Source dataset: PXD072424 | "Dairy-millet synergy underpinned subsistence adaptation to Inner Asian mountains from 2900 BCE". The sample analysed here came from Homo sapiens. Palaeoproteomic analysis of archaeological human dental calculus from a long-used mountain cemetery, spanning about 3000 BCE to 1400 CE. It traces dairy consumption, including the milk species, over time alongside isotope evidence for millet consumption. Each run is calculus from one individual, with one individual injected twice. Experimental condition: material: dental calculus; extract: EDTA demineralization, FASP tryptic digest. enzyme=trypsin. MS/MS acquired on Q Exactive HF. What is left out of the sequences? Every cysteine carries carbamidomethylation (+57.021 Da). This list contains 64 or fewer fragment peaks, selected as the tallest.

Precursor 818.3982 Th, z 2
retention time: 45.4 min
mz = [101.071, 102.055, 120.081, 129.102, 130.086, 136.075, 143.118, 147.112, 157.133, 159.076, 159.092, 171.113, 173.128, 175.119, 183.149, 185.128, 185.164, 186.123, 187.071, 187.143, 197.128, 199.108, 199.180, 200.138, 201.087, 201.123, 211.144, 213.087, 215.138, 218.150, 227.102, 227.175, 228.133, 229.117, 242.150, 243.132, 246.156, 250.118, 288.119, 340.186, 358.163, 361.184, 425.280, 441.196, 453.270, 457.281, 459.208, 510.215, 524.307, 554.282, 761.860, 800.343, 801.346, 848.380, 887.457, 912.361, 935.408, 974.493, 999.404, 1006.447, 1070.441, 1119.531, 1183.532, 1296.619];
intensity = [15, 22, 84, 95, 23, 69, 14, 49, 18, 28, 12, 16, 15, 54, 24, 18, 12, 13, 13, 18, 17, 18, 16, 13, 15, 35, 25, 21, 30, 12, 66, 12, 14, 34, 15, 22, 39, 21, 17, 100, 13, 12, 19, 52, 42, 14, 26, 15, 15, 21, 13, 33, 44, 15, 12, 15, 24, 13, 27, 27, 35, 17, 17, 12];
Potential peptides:
1. IPELLASGMVDN[Deamidated]M[Oxidation]TK, 60%
2. IPELLASGM[Oxidation]VDN[Deamidated]MTK, 35%
Same sequence; the site is what is uncertain.
Protein's organism: Homo sapiens | Neutral mass: 1634.782 Da
Fragment matches, taking the likeliest candidate: 147.112 y1 +K | 510.215 y4 +N[Deamidated]M[Oxidation]T | 999.404 y9 | 1070.441 y10 +A | 1183.532 y11 +L | 1296.619 y12 +L | 761.860 y14 2+ +PE | 211.144 b2 +IP | 340.186 b3 +E | 453.270 b4 +L | 129.102 y1-H2O | 130.086 y1-NH3 | 848.380 y8-CH4SO | 935.408 y9-CH4SO | 1006.447 y10-CH4SO | 1119.531 y11-CH4SO | 183.149 a2 | 524.307 internal-PELLA | 102.055 E immonium